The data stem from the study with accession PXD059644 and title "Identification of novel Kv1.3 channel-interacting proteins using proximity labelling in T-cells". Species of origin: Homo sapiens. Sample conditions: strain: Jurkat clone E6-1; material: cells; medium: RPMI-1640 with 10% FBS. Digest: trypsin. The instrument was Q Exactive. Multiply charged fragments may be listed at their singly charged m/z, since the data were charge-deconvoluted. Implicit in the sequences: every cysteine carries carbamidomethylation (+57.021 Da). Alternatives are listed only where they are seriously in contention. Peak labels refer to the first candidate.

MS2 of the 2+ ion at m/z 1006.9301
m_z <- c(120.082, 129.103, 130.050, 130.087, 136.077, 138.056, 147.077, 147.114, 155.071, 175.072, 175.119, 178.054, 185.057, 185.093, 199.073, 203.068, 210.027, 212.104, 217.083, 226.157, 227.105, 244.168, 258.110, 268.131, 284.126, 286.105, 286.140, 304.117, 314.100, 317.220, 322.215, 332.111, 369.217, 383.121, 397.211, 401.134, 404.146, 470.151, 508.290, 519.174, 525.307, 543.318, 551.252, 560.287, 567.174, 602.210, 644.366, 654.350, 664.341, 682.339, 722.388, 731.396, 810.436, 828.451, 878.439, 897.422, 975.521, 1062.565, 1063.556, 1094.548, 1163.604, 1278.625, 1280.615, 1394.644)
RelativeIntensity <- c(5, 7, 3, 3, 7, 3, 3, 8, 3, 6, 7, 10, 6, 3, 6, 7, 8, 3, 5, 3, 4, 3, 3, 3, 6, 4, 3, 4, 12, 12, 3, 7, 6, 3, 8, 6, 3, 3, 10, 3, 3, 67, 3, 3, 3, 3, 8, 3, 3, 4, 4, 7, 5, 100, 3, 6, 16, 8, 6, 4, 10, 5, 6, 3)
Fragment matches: y_1 147.114, y_3 317.220, y_5 543.318, y_6 644.366, y_7 731.396, y_8 828.451, y_9 975.521, y_11 1163.604, y_12 1278.625, b_2 203.068, b_3 332.111, y_1-H2O 129.103, y_1-NH3 130.087, y_5-H2O 525.307, y_8-H2O 810.436, b_2-H2O 185.057, b_3-H2O 314.100, b_4-H2O 401.134, b_6-H2O 602.210, a_2 175.072, a_3 304.117, internal PS 185.093, internal SE-H2O 199.073, internal SE 217.083, internal PE 227.105, internal PST-H2O 268.131, internal PEG 284.126, internal PST 286.140, internal PEGI 397.211, internal SSND 404.146, imm. F 120.082
Peptide call: DSESSNDDTSFPSTPEGIK
Confidence: 0.99
Modifications: none
Molecular formula: C82H125N21O38
Error: -1.9 ppm
Intensity explained: 71%
Bond coverage: 11 of 18
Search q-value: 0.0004
From protein: Reticulon-4 (RTN4, Q9NQC3)
Protein's organism: Homo sapiens
Order not shown by the fragments: D1-S2, S4-D7, T9-S10, P15-E16, G17-I18